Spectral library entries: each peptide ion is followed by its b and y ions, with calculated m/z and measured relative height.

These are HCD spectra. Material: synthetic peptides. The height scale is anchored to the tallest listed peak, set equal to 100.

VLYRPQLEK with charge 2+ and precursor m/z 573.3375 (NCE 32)
147.1128: 73 [y1]; 213.1598: 38 [b2]; 259.1526: 3 [y4²⁺]; 276.1554: 30 [y2]; 379.2214: 11 [b6²⁺]; 389.2395: 13 [y3]
435.7634: 5 [b7²⁺]; 467.2613: 16 [y7²⁺]; 500.2847: 9 [b8²⁺]; 517.2980: 5 [y4]; 523.8033: 37 [y8²⁺]; 532.3242: 24 [b4]
614.3508: 22 [y5]; 629.3770: 2 [b5]; 757.4355: 47 [b6]; 770.4519: 12 [y6]; 870.5196: 50 [b7]; 933.5153: 100 [y7]
999.5622: 76 [b8]; 1046.5994: 27 [y8]

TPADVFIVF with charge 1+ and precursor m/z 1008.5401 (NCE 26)
166.0863: 1 [y1]; 199.1077: 1 [b2]; 265.1547: 3 [y2]; 270.1448: 2 [b3]; 378.2387: 1 [y3]; 385.1718: 23 [b4]
484.2402: 54 [b5]; 525.3071: 2 [y4]; 624.3755: 1 [y5]; 631.3086: 78 [b6]; 744.3926: 100 [b7]; 843.4611: 55 [b8]
907.4924: 1 [y8]

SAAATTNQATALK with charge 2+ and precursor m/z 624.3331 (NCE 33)
147.1128: 31 [y1]; 159.0764: 76 [b2]; 230.1135: 75 [b3]; 301.1506: 31 [b4]; 402.1983: 18 [b5]; 474.2614: 25 [y9²⁺]
745.4203: 32 [y7]; 846.4680: 71 [y8]; 947.5156: 100 [y9]; 1018.5527: 38 [y10]; 1101.5535: 28 [b12]

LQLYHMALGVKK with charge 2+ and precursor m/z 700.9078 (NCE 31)
147.1128: 19 [y1]; 242.1499: 100 [b2]; 275.2078: 31 [y2]; 355.2340: 37 [b3]; 374.2762: 4 [y3]; 431.2976: 14 [y4]
442.2628: 17 [y8²⁺]; 514.2733: 1 [b9²⁺]; 518.2973: 3 [b4]; 523.7944: 11 [y9²⁺]; 544.3817: 10 [y5]; 580.3364: 34 [y10²⁺]
615.4188: 20 [y6]; 627.8550: 1 [b11²⁺]; 644.3657: 15 [y11²⁺]; 655.3562: 13 [b5]; 746.4593: 28 [y7]; 786.3967: 19 [b6]
857.4338: 17 [b7]; 883.5182: 49 [y8]; 970.5179: 12 [b8]; 1027.5393: 17 [b9]; 1046.5815: 39 [y9]; 1126.6078: 21 [b10]
1159.6656: 41 [y10]; 1254.7028: 4 [b11]; 1287.7242: 1 [y11]